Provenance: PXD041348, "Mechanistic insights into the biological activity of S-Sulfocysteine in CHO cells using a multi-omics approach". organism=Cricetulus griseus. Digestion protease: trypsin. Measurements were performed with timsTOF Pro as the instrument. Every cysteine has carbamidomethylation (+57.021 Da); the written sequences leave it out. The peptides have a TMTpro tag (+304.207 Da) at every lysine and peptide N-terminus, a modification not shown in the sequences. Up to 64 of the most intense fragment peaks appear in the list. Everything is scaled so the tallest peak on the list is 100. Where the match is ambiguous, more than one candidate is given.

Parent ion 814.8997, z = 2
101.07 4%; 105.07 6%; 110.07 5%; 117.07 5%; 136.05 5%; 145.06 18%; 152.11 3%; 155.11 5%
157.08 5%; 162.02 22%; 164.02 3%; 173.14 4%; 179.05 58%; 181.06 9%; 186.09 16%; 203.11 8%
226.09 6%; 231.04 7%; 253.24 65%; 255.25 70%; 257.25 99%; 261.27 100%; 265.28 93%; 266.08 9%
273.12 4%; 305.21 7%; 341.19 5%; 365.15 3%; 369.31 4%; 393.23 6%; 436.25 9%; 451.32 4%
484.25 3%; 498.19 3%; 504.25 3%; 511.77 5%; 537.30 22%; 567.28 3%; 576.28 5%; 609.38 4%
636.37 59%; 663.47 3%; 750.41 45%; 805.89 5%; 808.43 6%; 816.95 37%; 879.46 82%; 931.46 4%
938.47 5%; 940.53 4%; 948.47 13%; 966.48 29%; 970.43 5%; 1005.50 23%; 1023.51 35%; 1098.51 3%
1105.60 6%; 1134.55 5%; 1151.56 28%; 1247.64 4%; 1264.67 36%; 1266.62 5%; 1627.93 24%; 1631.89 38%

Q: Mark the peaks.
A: y(1) (179.05), y(2) (266.08), y(3) (365.15), b(1) (436.25), b(2) (537.30), b(3) (636.37), b(4) (750.41), b(5) (879.46), b(6) (966.48), b(7) (1023.51), b(8) (1151.56), b(6)-H2O (948.47), b(7)-H2O (1005.50), b(8)-NH3 (1134.55), parent-H2O++ (805.89), int(SGQ) (273.12), immonium Q (101.07), cleaved tag (305.21)

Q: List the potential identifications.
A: {"MTVNESGQLVSC": 0.99}